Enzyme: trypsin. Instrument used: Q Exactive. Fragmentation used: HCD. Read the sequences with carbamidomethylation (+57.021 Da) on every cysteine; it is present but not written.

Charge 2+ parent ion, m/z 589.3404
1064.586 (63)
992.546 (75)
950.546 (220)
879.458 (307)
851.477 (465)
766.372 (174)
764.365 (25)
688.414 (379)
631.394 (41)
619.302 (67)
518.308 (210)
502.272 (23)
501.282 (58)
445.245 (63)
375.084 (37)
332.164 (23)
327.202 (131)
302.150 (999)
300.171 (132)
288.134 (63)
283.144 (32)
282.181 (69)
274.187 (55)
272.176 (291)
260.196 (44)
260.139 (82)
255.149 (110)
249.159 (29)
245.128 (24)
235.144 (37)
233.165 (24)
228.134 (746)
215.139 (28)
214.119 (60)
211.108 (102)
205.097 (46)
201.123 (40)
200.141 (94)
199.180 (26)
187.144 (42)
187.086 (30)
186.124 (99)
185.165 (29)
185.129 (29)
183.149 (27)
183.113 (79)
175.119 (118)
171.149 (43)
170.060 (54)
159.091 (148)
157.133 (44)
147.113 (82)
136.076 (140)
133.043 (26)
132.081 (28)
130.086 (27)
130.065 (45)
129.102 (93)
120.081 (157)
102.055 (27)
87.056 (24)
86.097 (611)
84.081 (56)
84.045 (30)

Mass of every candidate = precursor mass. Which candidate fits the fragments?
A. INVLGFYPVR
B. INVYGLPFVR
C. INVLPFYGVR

Select B (INVYGLPFVR).

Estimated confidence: 99%
Fragment matches:
86.097 imm. L/I
87.056 imm. N
120.081 imm. F
136.076 imm. Y
175.119 y1
186.124 int. NV-CO
200.141 a2
211.108 b2-NH3
214.119 int. NV
228.134 b2
245.128 int. PF
274.187 y2
327.202 b3
501.282 y4-NH3
518.308 y4
631.394 y5
688.414 y6
851.477 y7
950.546 y8
1064.586 y9